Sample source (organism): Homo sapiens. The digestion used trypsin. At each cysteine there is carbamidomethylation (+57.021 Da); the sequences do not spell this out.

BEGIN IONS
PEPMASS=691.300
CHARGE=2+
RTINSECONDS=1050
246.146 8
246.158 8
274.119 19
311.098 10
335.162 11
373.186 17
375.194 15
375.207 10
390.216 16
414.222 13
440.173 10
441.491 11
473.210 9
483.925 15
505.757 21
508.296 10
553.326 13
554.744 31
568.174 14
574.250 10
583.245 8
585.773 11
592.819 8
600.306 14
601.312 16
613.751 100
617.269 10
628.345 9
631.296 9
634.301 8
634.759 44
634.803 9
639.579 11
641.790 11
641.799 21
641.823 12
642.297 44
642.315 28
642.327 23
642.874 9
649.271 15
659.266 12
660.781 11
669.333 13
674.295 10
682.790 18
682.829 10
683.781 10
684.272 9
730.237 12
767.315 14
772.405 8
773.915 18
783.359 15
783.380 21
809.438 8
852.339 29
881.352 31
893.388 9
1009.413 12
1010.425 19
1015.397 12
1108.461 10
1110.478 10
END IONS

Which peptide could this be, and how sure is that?
LCVQNS[Phospho]PQEAR (99%)

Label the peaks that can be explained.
[(246.158, "y2"), (274.119, "b2"), (373.186, "b3"), (375.194, "y3"), (505.757, "y9-H3PO4²⁺"), (554.744, "y9²⁺"), (585.773, "y10-H3PO4²⁺"), (600.306, "y5"), (634.759, "y10²⁺"), (642.315, "prec-H3PO4²⁺"), (669.333, "y6-H3PO4"), (682.790, "prec-NH3²⁺"), (767.315, "y6"), (783.380, "y7-H3PO4"), (881.352, "y7"), (1009.413, "y8"), (1108.461, "y9")]

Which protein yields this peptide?
Cleavage stimulation factor subunit 2 (CSTF2, P33240), residues 149 to 159.

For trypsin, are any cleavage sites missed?
Count: 0.

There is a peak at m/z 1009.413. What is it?
m/z 1009.413 is y8: the last 8 residues (QNSPQEAR), charge 1+.